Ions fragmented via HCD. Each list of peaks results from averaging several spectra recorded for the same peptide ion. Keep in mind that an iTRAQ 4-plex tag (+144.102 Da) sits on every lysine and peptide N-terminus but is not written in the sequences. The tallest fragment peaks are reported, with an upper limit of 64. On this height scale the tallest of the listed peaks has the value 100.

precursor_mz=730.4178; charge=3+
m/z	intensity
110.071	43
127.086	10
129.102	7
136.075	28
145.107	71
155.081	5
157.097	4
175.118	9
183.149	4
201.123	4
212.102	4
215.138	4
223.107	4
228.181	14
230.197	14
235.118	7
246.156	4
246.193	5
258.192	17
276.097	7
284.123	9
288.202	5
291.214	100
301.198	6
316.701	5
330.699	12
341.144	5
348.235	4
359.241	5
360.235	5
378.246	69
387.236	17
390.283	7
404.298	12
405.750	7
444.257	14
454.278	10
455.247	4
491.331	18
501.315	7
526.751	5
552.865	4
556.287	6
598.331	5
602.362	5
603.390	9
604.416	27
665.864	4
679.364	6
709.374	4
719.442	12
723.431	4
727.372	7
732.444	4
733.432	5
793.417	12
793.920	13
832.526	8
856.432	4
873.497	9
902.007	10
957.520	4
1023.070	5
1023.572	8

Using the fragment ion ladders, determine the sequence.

The precursor m/z of 730.4178 at charge 3+ translates to a neutral mass of 2188.232 Da.

y ladder as read from the C-terminus, with water plus a proton (19.018) as the base:
y1 291.214: +272.196 = K(+144.10)
y2 378.246: +87.032 = S
y3 491.331: +113.085 = L/I
y4 604.416: +113.085 = L/I
y5 719.442: +115.026 = D
y6 832.526: +113.084 = L/I
From the final y ion to the full peptide (MH+): 1356.71 = unidentified residues

In the b series, reading runs from the N-terminus and begins at a proton (1.007):
b1 258.192: +257.185 = L/I with the terminal +144.10
b2 387.236: +129.044 = E
b3 444.257: +57.021 = G
b5 598.331: +154.074 = possibly G + P
b6 727.372: +129.041 = E

Across the two ladders, b 727.372 to the complement of y 832.526: 630.35 = unidentified residues

Result: LEG<154.074>E<630.35>LDLLSK, incomplete where a mass is shown. Mass does not tell L from I, so L stands for either.

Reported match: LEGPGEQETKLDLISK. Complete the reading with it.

154.074 Da is PG, whose residues add up to 154.074.
630.35 Da is QETK(itraq4), whose residues add up to 630.346.
The whole peptide comes to 2188.232 Da, against 2188.232 measured.

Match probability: 0.99
Marked peaks:
- 127.086: int GP-CO
- 145.107: intact tag
- 155.081: int GP
- 201.123: int IS
- 212.102: int GPG
- 230.197: a1+
- 258.192: b1+
- 284.123: int EGP
- 291.214: y1+
- 341.144: int EGPG
- 359.241: a2+
- 360.235: y2-H2O+
- 378.246: y2+
- 387.236: b2+
- 444.257: b3+
- 491.331: y3+
- 501.315: int KLD
- 552.865: y7++
- 598.331: b5+
- 602.362: int TKLD
- 603.390: y8++
- 604.416: y4+
- 679.364: b10++
- 719.442: y5+
- 723.431: y10-NH3++
- 727.372: b6+
- 793.417: b12++
- 793.920: b12++ isotope
- 832.526: y6+
- 873.497: y13++
- 902.007: y14++
- 957.520: y15-H2O++